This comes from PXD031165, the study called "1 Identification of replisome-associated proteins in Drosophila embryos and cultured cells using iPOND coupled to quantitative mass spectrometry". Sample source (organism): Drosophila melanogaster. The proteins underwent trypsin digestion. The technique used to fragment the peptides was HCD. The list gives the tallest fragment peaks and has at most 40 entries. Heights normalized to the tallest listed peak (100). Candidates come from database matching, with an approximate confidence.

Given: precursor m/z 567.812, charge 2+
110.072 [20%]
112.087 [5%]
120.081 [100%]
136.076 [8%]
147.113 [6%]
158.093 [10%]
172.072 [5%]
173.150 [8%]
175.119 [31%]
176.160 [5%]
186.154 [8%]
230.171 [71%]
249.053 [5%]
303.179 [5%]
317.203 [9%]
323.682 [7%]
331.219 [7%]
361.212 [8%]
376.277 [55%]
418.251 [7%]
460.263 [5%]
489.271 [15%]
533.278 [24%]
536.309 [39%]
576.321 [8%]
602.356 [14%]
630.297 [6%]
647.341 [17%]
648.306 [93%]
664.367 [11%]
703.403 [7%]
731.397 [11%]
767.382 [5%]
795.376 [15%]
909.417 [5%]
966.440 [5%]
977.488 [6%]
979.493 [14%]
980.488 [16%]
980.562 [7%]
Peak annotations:
imm. R-NH3 112.09
y_1-NH3 158.09
y_1 175.12
intact tag 230.17
y_2 303.18
y_5 2+ 323.68
b_1 361.21
b_2 489.27
b_3 602.36
a_4 703.40
b_4 731.40
Likeliest peptide: (tmt)-MQLETQR (99%)
Modified residues: a TMT 6/10/11-plex tag on the N-terminus
Monoisotopic mass: 1133.6066 Da
Backbone bonds with an ion: 6 of 6
From protein: DNA polymerase zeta subunit 2 (PolZ2, Q9VNE1)
Taxon: Drosophila melanogaster
Measured neutral mass: 1133.609 Da